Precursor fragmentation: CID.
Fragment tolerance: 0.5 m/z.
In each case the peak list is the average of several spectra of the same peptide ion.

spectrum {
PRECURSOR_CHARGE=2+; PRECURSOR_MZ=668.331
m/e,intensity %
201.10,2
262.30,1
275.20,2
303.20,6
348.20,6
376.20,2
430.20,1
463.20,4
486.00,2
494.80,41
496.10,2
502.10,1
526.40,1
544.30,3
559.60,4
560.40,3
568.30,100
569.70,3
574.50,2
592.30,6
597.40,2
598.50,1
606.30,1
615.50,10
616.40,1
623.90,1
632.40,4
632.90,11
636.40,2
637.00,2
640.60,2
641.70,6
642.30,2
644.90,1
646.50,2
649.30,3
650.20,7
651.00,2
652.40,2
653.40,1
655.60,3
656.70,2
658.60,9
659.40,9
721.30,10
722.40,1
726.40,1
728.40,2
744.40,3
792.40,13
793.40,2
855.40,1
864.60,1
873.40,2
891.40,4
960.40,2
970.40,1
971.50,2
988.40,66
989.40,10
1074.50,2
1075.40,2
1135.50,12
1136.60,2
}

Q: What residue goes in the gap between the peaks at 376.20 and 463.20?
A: Gap 87.00: serine (S), residue mass 87.03.

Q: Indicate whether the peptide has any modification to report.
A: Modifications to report: none.

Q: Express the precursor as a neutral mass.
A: 1334.647 Da, calculated as (m/z − 1.00728) × 2.

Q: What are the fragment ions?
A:
- 348.20: b3
- 376.20: y3
- 463.20: y4
- 494.80: y9^2
- 544.30: b5
- 568.30: y10^2
- 592.30: y5
- 659.40: precursor-H2O^2
- 721.30: y6
- 722.40: y6+i
- 744.40: b7
- 792.40: y7
- 793.40: y7+i
- 891.40: y8
- 960.40: b9
- 988.40: y9
- 989.40: y9+i
- 1074.50: b10
- 1135.50: y10
- 1136.60: y10+i

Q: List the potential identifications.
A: SIFPVAEESNSR
Certainty: 0.99

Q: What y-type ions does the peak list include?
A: y3, y4, y5, y6, y7, y8, y9 and y10.